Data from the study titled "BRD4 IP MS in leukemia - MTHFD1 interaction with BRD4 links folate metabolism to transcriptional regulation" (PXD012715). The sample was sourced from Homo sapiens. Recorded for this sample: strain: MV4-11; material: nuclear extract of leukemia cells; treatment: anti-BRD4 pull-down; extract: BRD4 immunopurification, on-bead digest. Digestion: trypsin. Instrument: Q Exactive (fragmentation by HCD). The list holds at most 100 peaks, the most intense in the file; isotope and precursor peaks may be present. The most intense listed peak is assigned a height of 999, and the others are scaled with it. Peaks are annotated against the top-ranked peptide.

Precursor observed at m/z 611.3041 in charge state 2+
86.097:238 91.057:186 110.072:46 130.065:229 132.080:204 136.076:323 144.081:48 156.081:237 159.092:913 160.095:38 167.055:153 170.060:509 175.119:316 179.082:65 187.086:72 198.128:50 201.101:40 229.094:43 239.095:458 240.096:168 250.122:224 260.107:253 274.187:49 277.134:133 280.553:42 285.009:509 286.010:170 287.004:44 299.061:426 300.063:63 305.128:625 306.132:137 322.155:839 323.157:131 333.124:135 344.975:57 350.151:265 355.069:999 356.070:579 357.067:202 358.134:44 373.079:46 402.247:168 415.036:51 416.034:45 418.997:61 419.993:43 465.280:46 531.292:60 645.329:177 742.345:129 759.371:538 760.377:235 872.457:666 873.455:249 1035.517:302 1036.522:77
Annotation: y1 +R = 175.119, y2 +V = 274.187, y3 +Q = 402.247, y4 +E = 531.292, y5 +N = 645.329, y6 +N = 759.371, y7 +I = 872.457, y8 +Y = 1035.517, b2 +WY = 350.151, y6-NH3 = 742.345, a2 = 322.155, int(NN) = 229.094, int(NNE) = 358.134, immonium L/I = 86.097, immonium Y = 136.076, immonium W = 159.092, immonium W M+1 = 160.095, a2 M+1 = 323.157, y6 M+1 = 760.377, y7 M+1 = 873.455, y8 M+1 = 1036.522
Sequences that fit:
  WYINNEQVR: 99%
Mods: none | Elemental formula: C55H80N16O16 | Calculated monoisotopic mass: 1220.5938 Da | Precursor mass error: -0.1 ppm | Cleavages seen: 8 of 8 | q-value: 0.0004